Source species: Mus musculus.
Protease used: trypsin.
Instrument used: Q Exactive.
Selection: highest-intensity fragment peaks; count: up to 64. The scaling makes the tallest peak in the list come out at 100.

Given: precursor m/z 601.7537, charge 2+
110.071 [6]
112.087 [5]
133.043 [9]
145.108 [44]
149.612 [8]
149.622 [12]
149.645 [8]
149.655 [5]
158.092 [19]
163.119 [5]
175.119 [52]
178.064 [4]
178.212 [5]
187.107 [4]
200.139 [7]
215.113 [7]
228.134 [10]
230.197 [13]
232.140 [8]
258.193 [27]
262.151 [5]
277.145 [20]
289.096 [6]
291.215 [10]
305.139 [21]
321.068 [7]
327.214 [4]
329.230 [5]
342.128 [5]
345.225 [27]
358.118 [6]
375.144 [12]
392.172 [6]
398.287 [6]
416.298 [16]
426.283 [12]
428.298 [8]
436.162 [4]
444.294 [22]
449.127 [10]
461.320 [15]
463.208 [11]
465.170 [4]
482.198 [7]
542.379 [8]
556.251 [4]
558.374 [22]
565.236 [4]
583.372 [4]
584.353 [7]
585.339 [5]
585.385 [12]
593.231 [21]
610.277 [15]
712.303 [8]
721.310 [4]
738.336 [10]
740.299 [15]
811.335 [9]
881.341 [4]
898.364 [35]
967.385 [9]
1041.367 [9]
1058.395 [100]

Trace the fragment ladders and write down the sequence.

Precursor m/z = 601.7537, charge = 2+, neutral mass = 1201.493 Da.

From a start of water plus a proton (19.018), the y ions read from the C-terminal end:
y1 175.119: +156.101 = R
y2 232.140: +57.021 = G
y3 392.172: +160.032 = C(+57.02)
y4 463.208: +71.036 = A
y5 610.277: +147.069 = F
y6 738.336: +128.059 = Q
y7 898.364: +160.028 = C(+57.02)
From the last y ion to the intact peptide (MH+): 304.14 = C(+57.02) with the terminal +144.10

b series (read from the N-terminus; start 1.007, a proton):
b1 305.139: +304.132 = C(+57.02) with the terminal +144.10
b2 465.170: +160.031 = C(+57.02)
b3 593.231: +128.061 = Q
b4 740.299: +147.068 = F
b5 811.335: +71.036 = A
From the last b ion to the whole peptide (MH+, less water): 373.15 = an unread stretch

The matched peptide reads (+144.10)-C(+57.02)C(+57.02)QFAC(+57.02)GR and has a calculated mass of 1201.491 Da.

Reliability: 0.99
Fragment ions: 175.119 is y1, 232.140 is y2, 392.172 is y3, 463.208 is y4, 610.277 is y5, 738.336 is y6, 898.364 is y7, 305.139 is b1, 465.170 is b2, 593.231 is b3, 740.299 is b4, 811.335 is b5, 158.092 is y1-NH3, 215.113 is y2-NH3, 375.144 is y3-NH3, 721.310 is y6-NH3, 881.341 is y7-NH3, 277.145 is a1, 565.236 is a3, 712.303 is a4, 289.096 is internal AC(+57.02)G, 436.162 is internal C(+57.02)QF, 112.087 is imm(R-NH3), 133.043 is imm(C(cam)), 145.108 is whole tag